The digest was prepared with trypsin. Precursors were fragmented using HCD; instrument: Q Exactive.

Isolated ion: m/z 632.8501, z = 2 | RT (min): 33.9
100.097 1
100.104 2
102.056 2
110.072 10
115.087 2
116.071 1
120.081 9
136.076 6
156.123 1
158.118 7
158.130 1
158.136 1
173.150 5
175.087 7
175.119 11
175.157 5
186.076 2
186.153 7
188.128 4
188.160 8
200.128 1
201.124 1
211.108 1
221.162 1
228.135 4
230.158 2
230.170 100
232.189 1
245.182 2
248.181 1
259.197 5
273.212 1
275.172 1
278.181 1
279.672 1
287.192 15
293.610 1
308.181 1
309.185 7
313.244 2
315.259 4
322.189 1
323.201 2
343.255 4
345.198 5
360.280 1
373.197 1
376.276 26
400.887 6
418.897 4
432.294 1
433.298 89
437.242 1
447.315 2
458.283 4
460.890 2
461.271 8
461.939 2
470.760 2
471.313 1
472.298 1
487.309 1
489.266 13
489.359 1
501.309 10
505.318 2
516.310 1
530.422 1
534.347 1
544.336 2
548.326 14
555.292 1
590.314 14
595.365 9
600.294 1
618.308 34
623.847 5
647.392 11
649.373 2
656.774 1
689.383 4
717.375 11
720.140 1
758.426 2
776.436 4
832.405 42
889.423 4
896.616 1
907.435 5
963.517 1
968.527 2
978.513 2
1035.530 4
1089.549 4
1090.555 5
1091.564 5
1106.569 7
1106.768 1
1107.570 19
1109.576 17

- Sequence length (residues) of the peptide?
  7 residues in total.

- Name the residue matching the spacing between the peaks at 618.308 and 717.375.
  Gap: 99.067 | Match: valine (V) | Residue mass: 99.068

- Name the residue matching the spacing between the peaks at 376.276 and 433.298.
  The observed gap, 57.022, agrees with the residue mass of glycine (G), 57.021.

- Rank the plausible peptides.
  [+229.1629]-GW[+15.9949]EVDGK[+229.1629]
P(correct): 0.90

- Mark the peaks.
  102.056: Imm-E | 230.170: cleaved tag | 259.197: a1 | 287.192: b1 | 376.276: y1 | 433.298: y2 | 461.271: a2 | 489.266: b2 | 548.326: y3 | 590.314: a3 | 600.294: b3-H2O | 618.308: b3 | 623.847: parent-H2O++ | 647.392: y4 | 689.383: a4 | 717.375: b4 | 758.426: y5-H2O | 776.436: y5 | 832.405: b5 | 889.423: b6 | 978.513: y6

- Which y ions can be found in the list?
  y1, y2, y3, y4, y5 and y6.